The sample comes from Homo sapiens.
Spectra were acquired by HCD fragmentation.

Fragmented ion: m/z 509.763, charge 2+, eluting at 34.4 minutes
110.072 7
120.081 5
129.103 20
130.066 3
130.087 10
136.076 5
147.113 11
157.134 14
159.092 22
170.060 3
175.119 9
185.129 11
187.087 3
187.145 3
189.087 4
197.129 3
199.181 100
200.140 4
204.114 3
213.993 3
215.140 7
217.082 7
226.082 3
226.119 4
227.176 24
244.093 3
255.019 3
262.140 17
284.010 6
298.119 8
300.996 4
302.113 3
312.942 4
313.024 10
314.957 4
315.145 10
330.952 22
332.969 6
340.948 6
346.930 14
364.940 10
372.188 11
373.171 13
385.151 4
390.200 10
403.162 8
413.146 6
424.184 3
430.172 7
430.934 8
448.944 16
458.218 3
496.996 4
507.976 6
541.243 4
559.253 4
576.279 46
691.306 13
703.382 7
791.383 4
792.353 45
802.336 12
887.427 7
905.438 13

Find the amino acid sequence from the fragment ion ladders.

The precursor, m/z 509.763 with charge state 2+, has neutral mass 1017.511 Da.

y-ion series, C-terminus onward, starting at 19.018 (water plus a proton):
y1 147.113: +128.095 = K
y2 262.140: +115.027 = D
y3 390.200: +128.060 = Q
y4 576.279: +186.079 = W
y5 691.306: +115.027 = D
y6 792.353: +101.047 = T
y7 905.438: +113.085 = L/I
From the last y ion to the whole peptide (MH+): 113.08 = L/I

We match the spectrum to ILTDWQDK, calculated mass 1017.513 Da. These steps cannot tell L from I.

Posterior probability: 0.99
Fragment ions: 129.103 -> y1-H2O | 130.087 -> y1-NH3 | 147.113 -> y1 | 159.092 -> imm W | 187.145 -> internal LT-CO | 189.087 -> internal TD-CO | 197.129 -> internal LT-H2O | 199.181 -> a2 | 215.140 -> internal LT | 217.082 -> internal TD | 227.176 -> b2 | 244.093 -> internal QD | 262.140 -> y2 | 302.113 -> internal DW | 315.145 -> internal WQ | 372.188 -> y3-H2O | 373.171 -> y3-NH3 | 385.151 -> internal TDW-H2O | 390.200 -> y3 | 403.162 -> internal TDW | 430.172 -> internal DWQ | 559.253 -> y4-NH3 | 576.279 -> y4 | 691.306 -> y5 | 792.353 -> y6 | 887.427 -> y7-H2O | 905.438 -> y7